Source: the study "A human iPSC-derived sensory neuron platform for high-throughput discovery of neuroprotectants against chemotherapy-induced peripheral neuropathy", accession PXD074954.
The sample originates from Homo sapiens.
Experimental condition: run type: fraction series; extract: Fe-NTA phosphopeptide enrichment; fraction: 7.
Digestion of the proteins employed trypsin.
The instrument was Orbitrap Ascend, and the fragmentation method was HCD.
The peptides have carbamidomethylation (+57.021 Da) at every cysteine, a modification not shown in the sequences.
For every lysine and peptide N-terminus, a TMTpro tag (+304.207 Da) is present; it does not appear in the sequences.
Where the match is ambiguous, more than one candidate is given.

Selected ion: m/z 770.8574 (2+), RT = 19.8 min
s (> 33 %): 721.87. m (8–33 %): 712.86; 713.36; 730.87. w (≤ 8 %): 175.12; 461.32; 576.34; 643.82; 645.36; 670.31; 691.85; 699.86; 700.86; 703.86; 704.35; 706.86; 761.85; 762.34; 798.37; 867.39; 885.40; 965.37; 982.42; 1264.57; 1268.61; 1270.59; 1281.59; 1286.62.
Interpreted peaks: 175.12: y1+, 461.32: b1+, 576.34: b2+, 645.36: b3-H3PO4+, 670.31: y6+, 721.87: precursor-H3PO4++, 761.85: precursor-H2O++, 762.34: precursor-NH3++, 798.37: y7+, 867.39: y8-H3PO4+, 965.37: y8+, 982.42: y9-H3PO4+, 1268.61: b9-H3PO4+
Best candidate: RDS[+79.9663]QGTYSSR (99%)
Modified residues: phosphorylation on S3; Formula: C53[13C]7H99N18[15N]2O25P; Precursor error: -0.1 ppm; Share of listed intensity explained: 69%; Bonds covered: 5 of 9; Taxon: Homo sapiens; Precursor neutral mass: 1539.700 Da